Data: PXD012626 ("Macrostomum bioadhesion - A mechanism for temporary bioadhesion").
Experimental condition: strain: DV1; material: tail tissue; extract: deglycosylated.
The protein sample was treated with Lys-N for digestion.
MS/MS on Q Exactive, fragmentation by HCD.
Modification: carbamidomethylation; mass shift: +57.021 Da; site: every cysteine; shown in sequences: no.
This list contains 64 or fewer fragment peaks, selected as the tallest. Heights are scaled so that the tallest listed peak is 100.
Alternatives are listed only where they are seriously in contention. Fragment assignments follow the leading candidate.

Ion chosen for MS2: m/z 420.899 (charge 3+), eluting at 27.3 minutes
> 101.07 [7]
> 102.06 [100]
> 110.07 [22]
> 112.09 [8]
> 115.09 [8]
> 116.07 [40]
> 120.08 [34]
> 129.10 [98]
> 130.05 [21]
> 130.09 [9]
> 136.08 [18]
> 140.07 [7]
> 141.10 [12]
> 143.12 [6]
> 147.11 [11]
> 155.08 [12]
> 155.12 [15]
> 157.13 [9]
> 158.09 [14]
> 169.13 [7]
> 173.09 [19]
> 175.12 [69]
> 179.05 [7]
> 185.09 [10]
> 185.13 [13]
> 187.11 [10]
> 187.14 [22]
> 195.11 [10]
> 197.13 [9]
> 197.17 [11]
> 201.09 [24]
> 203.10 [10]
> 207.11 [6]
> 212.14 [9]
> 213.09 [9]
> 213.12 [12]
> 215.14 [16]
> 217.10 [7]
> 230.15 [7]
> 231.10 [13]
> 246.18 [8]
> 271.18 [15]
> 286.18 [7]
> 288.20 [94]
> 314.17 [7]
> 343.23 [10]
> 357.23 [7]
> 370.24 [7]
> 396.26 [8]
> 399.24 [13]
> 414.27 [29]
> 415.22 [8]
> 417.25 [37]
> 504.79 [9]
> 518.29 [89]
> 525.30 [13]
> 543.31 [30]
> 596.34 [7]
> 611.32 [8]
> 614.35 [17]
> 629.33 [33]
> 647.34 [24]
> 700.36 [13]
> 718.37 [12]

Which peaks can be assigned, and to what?
175.12 y1 +R
288.20 y2 +L
417.25 y3 +E
518.29 y4 +T
647.34 y5 +E
718.37 y6 +A
230.15 b2 +KT
343.23 b3 +L
414.27 b4 +A
543.31 b5 +E
614.35 b6 +A
158.09 y1-NH3
271.18 y2-NH3
399.24 y3-H2O
629.33 y5-H2O
700.36 y6-H2O
212.14 b2-H2O
213.12 b2-NH3
396.26 b4-H2O
525.30 b5-H2O
596.34 b6-H2O
415.22 prec-NH3 3+
157.13 int LA-CO
173.09 int AE-CO
185.13 int LA
187.14 int TL-CO
197.13 int TL-H2O
201.09 int AE
203.10 int ET-CO
213.09 int ET-H2O
215.14 int TL
231.10 int ET
286.18 int TLA
314.17 int LAE
102.06 imm E
112.09 imm R-NH3

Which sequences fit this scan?
KTLAEAETELR
Conf.: 99%